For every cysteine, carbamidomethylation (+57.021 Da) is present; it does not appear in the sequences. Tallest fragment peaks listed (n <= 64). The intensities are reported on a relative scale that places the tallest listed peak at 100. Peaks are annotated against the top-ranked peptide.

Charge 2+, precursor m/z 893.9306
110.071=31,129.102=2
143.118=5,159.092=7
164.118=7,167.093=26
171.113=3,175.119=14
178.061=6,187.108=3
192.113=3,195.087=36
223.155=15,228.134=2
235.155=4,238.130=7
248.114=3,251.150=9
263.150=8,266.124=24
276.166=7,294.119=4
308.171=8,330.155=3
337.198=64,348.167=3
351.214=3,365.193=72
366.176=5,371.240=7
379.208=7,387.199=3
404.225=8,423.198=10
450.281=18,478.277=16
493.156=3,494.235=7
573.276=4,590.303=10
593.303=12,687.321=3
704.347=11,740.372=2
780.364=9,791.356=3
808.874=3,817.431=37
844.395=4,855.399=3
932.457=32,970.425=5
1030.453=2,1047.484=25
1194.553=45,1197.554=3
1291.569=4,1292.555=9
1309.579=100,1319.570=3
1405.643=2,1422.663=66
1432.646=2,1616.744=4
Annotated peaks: 175.119 [y1+ +R], 276.166 [y2+ +T], 404.225 [y3+ +Q], 590.303 [y4+ +W], 704.347 [y5+ +N], 817.431 [y6+ +L], 932.457 [y7+ +D], 1047.484 [y8+ +D], 1194.553 [y9+ +F], 1309.579 [y10+ +D], 1422.663 [y11+ +I], 780.364 [y12++ +H], 1616.744 [y13+ +G], 808.874 [y13++], 844.395 [y14++ +A], 171.113 [b2+ +VA], 228.134 [b3+ +G], 365.193 [b4+ +H], 478.277 [b5+ +I], 593.303 [b6+ +D], 740.372 [b7+ +F], 855.399 [b8+ +D], 970.425 [b9+ +D], 1197.554 [b11+ +LN], 387.199 [y3-NH3+], 573.276 [y4-NH3+], 687.321 [y5-NH3+], 1030.453 [y8-NH3+], 1291.569 [y10-H2O+], 1292.555 [y10-NH3+], 1405.643 [y11-NH3+], 143.118 [a2+], 337.198 [a4+], 450.281 [a5+], 167.093 [internal-GH-CO], 195.087 [internal-GH], 223.155 [internal-HI-CO], 251.150 [internal-HI], 266.124 [internal-AGH], 308.171 [internal-GHI], 366.176 [internal-HID], 379.208 [internal-AGHI], 423.198 [internal-GHID], 493.156 [internal-DFDD], 110.071 [imm H], 159.092 [imm W]
Peptide: VAGHIDFDDLNWQTR
Certainty: 99%
Chemical formula: C79H115N23O25; Calculated monoisotopic mass: 1785.8434 Da; Intensity explained: 91%; Protein match: Retinol dehydrogenase 13 (RDH13, Q8NBN7); Residues: 178-192; Protein's organism: Homo sapiens; Order taken from the database: none

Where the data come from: The sample derives from Homo sapiens. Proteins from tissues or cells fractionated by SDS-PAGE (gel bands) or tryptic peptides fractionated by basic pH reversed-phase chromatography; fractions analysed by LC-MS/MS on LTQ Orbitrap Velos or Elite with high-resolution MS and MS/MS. Sample conditions: clinical group: histologically normal; time: adult; material: frontal cortex; extract: basic reversed-phase peptide fractionation; method: basic reversed-phase fractionation, LTQ Orbitrap Elite; fraction: 13. How were the ions fragmented? By HCD.